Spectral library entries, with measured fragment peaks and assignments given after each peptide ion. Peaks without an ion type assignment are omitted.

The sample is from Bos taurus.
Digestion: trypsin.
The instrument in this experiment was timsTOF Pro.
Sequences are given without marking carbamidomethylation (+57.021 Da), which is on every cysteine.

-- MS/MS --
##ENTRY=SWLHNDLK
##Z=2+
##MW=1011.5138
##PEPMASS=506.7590
m/e	I	assignment
246.121	13	a2
252.108	21	internal-HN
260.200	18	y2
274.115	26	b2
365.191	6	internal-LHN
367.132	27	internal-HND
375.223	7	y3
480.217	20	internal-LHND
489.259	35	y4
524.260	14	b4
609.297	27	y5-NH3
626.319	52	y5
638.293	14	b5
722.389	23	y6-NH3
739.400	100	y6
753.326	31	b6
866.413	10	b7
925.469	7	y7
Estimated confidence: secure, 99%

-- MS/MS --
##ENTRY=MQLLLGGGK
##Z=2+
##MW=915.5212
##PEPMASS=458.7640
m/e	I	assignment
243.082	4	b2-NH3
260.108	14	b2
318.174	46	y4
356.164	3	b3-NH3
373.190	16	b3
431.259	76	y5
544.342	60	y6
640.408	3	y7-NH3
657.427	100	y7
768.457	54	y8-NH3
785.487	37	y8
Estimated confidence: secure, 99%